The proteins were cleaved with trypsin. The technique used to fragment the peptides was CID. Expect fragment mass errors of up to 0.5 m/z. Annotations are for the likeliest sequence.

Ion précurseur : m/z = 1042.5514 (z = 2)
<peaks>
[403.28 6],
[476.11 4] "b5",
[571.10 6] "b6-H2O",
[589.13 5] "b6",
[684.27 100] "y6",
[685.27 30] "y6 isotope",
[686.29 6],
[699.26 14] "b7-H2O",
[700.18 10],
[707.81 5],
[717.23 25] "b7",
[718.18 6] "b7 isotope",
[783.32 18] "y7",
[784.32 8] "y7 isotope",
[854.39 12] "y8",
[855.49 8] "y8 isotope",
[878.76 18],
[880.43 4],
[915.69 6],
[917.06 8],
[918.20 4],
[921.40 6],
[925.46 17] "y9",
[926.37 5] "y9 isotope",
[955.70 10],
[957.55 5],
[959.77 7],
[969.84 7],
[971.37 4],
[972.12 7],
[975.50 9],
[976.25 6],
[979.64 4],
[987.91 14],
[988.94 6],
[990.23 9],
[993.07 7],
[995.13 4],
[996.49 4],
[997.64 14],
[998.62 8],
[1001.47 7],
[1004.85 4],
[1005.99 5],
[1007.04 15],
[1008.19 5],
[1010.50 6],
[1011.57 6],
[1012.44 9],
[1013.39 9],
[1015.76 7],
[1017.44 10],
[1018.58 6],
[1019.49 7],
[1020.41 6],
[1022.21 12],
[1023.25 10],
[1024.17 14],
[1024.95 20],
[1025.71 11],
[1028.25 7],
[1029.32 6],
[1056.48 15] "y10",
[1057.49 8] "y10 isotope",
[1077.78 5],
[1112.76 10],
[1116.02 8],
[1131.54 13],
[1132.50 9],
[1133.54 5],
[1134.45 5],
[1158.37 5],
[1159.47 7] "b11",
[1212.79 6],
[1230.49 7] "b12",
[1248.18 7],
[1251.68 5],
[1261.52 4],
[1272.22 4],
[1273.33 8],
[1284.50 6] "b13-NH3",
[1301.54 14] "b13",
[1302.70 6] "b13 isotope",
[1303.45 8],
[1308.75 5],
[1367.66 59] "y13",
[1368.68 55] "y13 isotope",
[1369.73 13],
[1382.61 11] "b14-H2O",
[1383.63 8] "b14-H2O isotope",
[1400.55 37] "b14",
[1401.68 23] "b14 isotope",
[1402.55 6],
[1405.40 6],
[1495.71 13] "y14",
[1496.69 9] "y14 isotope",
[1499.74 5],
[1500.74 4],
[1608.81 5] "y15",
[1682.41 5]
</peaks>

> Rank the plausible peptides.
GDATMLQPTLMAAVPAILDR (prob. 0.99)

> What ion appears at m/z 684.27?
The signal at m/z 684.27 is annotated y6: the last 6 residues (PAILDR), charge 1+.

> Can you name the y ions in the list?
y6, y7, y8, y9, y10, y13, y14 and y15.

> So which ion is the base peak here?
m/z 684.27: y6, the last 6 residues (PAILDR), charge 1+.